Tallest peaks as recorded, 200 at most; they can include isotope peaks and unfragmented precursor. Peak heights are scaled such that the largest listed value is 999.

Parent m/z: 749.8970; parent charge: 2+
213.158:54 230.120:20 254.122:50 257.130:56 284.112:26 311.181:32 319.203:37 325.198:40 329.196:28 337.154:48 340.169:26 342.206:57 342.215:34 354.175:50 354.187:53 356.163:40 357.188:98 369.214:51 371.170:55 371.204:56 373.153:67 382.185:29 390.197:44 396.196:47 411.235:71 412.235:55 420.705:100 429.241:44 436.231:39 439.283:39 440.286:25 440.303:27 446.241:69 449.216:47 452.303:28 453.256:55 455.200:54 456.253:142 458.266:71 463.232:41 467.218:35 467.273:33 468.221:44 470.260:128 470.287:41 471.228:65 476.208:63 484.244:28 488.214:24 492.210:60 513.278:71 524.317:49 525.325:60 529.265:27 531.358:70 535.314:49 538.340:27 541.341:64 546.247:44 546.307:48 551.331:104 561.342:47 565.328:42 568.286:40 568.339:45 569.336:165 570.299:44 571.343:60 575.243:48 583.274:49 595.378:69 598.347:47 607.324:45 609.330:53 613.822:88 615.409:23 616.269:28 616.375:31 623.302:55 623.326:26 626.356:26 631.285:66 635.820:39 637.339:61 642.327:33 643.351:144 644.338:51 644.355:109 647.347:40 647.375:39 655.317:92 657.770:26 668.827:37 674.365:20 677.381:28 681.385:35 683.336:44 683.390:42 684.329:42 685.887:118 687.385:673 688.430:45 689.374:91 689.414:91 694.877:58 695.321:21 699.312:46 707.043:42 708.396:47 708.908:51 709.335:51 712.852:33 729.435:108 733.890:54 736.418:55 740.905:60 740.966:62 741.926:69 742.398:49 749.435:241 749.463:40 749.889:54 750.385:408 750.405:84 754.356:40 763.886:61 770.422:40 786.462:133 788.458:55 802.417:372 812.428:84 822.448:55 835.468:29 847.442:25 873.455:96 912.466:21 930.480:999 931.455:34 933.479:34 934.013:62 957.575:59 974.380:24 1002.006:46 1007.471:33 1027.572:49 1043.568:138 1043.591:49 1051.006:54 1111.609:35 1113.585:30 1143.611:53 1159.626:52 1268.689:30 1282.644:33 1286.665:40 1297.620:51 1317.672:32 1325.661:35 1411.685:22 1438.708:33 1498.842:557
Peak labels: 687.385: y6; 802.417: y7 +D; 873.455: y8 +A; 930.480: y9 +G; 1043.568: y10 +L; 1286.665: y12 +EN; 213.158: b2 +VL; 342.206: b3 +E; 456.253: b4 +N; 569.336: b5 +L; 626.356: b6 +G; 812.428: b8 +AD; 912.466: y9-H2O; 513.278: y10-H2O++; 570.299: y11-H2O++; 551.331: b5-H2O; 609.330: b6-NH3; 681.385: b13-H2O++; 541.341: a5; 740.905: parent-H2O++
Peptide: VLENLGADPSNIRT
Probability: 99%
Alternative assignments: none found
Molecular formula: C63H107N19O23
Theoretical neutral mass: 1497.7787 Da
Error: +0.5 ppm
Bond coverage: 7 of 13
Specificity: one end was not made by the enzyme
Order not shown by the fragments: V1-L2, P9-T14

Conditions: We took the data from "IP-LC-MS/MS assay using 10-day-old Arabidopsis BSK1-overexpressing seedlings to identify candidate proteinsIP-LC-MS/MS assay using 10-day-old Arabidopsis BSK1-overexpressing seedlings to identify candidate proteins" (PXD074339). Sample: Arabidopsis thaliana. Sample conditions: material: seedlings; time: 10 days; extract: anti-GFP immunoprecipitation. Protease used: trypsin. The mass spectrometer used was timsTOF Pro, with CID as the fragmentation method.